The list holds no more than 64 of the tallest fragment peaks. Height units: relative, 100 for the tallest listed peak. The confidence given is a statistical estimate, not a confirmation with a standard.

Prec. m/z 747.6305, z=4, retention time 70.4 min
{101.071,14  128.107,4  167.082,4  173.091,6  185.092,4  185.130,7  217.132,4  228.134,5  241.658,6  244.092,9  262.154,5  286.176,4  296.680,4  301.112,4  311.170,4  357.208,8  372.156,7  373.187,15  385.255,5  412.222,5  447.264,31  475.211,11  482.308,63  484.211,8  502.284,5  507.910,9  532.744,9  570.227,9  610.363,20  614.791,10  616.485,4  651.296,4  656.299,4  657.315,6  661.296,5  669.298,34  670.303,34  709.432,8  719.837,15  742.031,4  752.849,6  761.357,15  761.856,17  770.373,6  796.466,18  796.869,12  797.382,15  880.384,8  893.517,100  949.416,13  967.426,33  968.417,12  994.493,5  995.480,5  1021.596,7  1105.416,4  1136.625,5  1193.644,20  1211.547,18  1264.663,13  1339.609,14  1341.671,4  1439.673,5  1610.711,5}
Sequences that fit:
#1 [+42.0106]-FGGEHVPNSPFQVTALAGDQPSVQPPLR: 0.99
Formula: C134H203N37O41 | Calculated mass: 2986.4937 Da | Mass error: -0.3 ppm | Bond coverage: 19 of 27 | Source protein: Filamin-A (FLNA, P21333) | Position in protein: 1726-1753 | Species: Homo sapiens | Neutral mass: 2986.493 Da | Order not shown by the fragments: F1-H5, P7-N8, A15-L16, P26-R28
Peak labels:
{101.071,14(imm Q)  128.107,4(unassigned)  167.082,4(SP-H2O internal)  173.091,6(TA internal)  185.092,4(SP internal)  185.130,7(AL internal)  217.132,4(unassigned)  228.134,5(QV internal)  241.658,6(y4++)  244.092,9(DQ internal)  262.154,5(unassigned)  286.176,4(TAL internal)  296.680,4(unassigned)  301.112,4(GDQ internal)  311.170,4(VPN internal)  357.208,8(unassigned)  372.156,7(unassigned)  373.187,15(PFQ internal)  385.255,5(y3)  412.222,5(QPSV internal)  447.264,31(y8++)  475.211,11(b9-H2O++)  482.308,63(y4)  484.211,8(b9++)  502.284,5(y9-H2O++)  507.910,9(unassigned)  532.744,9(b10++)  570.227,9(b5)  610.363,20(y5)  614.791,10(unassigned)  616.485,4(unassigned)  651.296,4(b6-H2O)  656.299,4(unassigned)  657.315,6(unassigned)  661.296,5(b12-H2O++)  669.298,34(b6)  670.303,34(b12++)  709.432,8(y6)  719.837,15(b13++)  742.031,4(unassigned)  752.849,6(unassigned)  761.357,15(b14-H2O++)  761.856,17(b14-NH3++)  770.373,6(b14++)  796.466,18(y7)  796.869,12(b15-H2O++)  797.382,15(b15-NH3++)  880.384,8(b8)  893.517,100(y8)  949.416,13(b9-H2O)  967.426,33(b9)  968.417,12(unassigned)  994.493,5(unassigned)  995.480,5(unassigned)  1021.596,7(y9)  1105.416,4(unassigned)  1136.625,5(y10)  1193.644,20(y11)  1211.547,18(b11)  1264.663,13(y12)  1339.609,14(b12)  1341.671,4(b26-H2O++)  1439.673,5(unassigned)  1610.711,5(unassigned)}

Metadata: Species: Homo sapiens. The proteins had been digested by trypsin. These are HCD spectra.